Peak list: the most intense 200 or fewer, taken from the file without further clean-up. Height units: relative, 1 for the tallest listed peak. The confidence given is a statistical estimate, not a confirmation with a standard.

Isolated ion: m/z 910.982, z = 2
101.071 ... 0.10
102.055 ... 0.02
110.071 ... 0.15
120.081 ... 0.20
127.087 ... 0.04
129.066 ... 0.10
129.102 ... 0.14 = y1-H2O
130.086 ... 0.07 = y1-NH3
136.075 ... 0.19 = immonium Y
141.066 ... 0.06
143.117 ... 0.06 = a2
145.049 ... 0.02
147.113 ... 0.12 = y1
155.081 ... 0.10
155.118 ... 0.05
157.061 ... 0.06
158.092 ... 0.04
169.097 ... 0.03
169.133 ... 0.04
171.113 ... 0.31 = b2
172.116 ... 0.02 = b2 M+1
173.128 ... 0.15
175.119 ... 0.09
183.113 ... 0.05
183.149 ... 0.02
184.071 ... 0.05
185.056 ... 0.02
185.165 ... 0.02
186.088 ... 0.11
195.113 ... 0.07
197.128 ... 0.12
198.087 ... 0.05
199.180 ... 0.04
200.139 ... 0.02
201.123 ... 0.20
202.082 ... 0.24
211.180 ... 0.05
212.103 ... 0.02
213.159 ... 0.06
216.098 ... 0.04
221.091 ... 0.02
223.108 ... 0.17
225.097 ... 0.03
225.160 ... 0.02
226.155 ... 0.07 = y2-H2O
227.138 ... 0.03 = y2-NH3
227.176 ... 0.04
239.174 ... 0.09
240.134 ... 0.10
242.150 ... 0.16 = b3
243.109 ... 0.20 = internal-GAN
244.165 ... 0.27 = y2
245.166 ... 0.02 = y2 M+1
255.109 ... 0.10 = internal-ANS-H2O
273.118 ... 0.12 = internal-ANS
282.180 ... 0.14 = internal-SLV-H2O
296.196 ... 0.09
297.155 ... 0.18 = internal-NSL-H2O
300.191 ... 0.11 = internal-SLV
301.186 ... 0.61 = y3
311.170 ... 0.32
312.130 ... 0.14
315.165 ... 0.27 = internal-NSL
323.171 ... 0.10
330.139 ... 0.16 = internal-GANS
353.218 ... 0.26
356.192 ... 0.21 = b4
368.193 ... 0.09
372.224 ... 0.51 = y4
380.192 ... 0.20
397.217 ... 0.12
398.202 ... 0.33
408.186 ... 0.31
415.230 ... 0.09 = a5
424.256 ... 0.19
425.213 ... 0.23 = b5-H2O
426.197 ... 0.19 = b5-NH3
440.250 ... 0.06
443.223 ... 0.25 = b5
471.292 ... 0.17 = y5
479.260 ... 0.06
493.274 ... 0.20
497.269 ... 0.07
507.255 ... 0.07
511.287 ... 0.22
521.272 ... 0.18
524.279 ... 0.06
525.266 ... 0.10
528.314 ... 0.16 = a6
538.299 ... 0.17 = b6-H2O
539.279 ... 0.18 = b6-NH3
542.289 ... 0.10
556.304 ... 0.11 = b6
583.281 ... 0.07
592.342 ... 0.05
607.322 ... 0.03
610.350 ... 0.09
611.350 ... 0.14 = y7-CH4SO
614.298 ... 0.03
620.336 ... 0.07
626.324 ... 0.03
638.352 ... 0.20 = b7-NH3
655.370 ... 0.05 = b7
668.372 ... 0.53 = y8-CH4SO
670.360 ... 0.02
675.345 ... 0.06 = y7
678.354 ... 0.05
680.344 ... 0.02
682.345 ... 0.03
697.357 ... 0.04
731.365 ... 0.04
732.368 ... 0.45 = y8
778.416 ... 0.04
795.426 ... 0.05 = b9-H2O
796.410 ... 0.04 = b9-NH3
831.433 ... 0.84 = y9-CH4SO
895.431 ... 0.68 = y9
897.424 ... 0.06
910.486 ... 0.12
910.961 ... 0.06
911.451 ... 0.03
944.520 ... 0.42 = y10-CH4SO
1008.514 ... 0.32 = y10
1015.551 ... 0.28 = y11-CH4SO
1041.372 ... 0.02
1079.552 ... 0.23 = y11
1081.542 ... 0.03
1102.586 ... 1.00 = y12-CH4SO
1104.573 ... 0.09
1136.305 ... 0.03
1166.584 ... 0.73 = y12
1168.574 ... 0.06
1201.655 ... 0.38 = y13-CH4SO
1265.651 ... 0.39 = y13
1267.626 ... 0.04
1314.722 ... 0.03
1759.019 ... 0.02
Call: LGANSLVSAIYGGM[+15.9949]VAGPK
How sure: 99%
Monoisotopic mass: 1819.9502 Da
Explained intensity: 63%
Neutral mass: 1819.949 Da
Residues the ladder does not order: L1-G2, G13-M14

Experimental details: Peptides were produced with trypsin as the protease. Recorded on Q Exactive. Fragments with a clear isotope pattern were recalculated as singly charged ions.